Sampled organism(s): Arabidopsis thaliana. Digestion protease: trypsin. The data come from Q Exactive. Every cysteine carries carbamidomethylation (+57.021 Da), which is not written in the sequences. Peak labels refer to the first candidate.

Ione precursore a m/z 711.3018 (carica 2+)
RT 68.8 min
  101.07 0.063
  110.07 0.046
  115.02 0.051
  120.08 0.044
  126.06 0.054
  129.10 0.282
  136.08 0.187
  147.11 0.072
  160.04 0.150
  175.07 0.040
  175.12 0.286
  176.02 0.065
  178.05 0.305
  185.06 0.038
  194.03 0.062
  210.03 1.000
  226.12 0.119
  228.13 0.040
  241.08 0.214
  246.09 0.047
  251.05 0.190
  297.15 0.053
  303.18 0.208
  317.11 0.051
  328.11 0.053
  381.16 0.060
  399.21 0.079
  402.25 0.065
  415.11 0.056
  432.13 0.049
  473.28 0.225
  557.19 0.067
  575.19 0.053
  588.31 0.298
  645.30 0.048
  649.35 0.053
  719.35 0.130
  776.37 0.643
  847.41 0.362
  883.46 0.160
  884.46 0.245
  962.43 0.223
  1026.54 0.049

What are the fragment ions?
175.12 y1 | 303.18 y2 | 402.25 y3 | 473.28 y4 | 588.31 y5 | 719.35 y6 | 776.37 y7 | 847.41 y8 | 962.43 y9 | 575.19 b5 | 241.08 b2-H2O | 328.11 b3-H2O | 557.19 b5-H2O | 228.13 internal VQ | 317.11 internal DSN | 432.13 internal DSND | 101.07 immonium Q

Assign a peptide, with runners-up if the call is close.
[Acetyl]-TDSNDAGMDAVQR
Posterior probability: 99%